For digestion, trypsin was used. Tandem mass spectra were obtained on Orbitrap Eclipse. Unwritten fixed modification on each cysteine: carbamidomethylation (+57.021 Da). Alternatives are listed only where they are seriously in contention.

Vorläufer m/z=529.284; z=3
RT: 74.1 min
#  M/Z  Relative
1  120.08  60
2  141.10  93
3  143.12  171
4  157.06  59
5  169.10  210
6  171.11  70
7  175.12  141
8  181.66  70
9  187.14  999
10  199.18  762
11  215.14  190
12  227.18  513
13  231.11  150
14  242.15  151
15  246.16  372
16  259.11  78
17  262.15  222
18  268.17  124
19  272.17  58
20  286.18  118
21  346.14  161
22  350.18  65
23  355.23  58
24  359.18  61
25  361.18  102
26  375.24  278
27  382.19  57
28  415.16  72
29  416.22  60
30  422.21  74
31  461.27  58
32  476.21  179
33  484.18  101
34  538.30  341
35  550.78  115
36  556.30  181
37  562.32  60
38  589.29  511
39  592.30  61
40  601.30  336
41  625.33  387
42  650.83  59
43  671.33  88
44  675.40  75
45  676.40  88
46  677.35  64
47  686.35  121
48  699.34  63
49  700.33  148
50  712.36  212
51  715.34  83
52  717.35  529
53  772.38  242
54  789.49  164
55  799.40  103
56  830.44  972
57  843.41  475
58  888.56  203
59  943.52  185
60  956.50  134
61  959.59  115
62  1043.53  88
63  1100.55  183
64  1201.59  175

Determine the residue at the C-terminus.
The residue is arginine (R).

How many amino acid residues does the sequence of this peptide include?
15 residues in total.

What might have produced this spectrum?
1. TIAVTGSIATDHLMR | 0.99

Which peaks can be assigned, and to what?
187.14 -> a2 | 843.41 -> y7 | 601.30 -> y11^2 | 772.38 -> y6 | 215.14 -> b2 | 1100.55 -> y10 | 556.30 -> y4 | 1201.59 -> y11 | 175.12 -> y1 | 956.50 -> y8 | 268.17 -> b3-H2O | 686.35 -> y13^2 | 286.18 -> b3 | 550.78 -> y10^2 | 1043.53 -> y9 | 671.33 -> y5 | 422.21 -> y7^2 | 677.35 -> y13-H2O^2 | 592.30 -> y11-H2O^2 | 650.83 -> y12^2 | 382.19 -> internal HLM

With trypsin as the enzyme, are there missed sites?
No site was missed.